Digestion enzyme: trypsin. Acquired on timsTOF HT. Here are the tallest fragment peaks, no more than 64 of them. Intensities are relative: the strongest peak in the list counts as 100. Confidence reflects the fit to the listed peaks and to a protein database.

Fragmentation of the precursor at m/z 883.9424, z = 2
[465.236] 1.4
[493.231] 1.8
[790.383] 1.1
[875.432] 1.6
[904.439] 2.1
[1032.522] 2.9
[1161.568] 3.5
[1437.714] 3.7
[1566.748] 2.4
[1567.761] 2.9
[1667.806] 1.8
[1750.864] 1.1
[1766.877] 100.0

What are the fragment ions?
790.383 (y6), 904.439 (y7 +N), 1032.522 (y8 +K), 1161.568 (y9 +E), 1437.714 (y11 +YI), 1566.748 (y12 +E), 1667.806 (y13 +T), 493.231 (b4), 465.236 (a4), 875.432 (prec-NH3^2+), 1766.877 (prec), 1567.761 (y12 M+1)

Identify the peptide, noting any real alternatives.
VTEYIEKNNC(cam)EVIR
Confidence: very high, 99%
Other possibilities: none

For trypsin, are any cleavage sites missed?
1 in total, after K7.

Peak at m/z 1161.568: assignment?
m/z 1161.568 is assigned as y9, that is, the last 9 residues (EKNNCEVIR), charge 1+.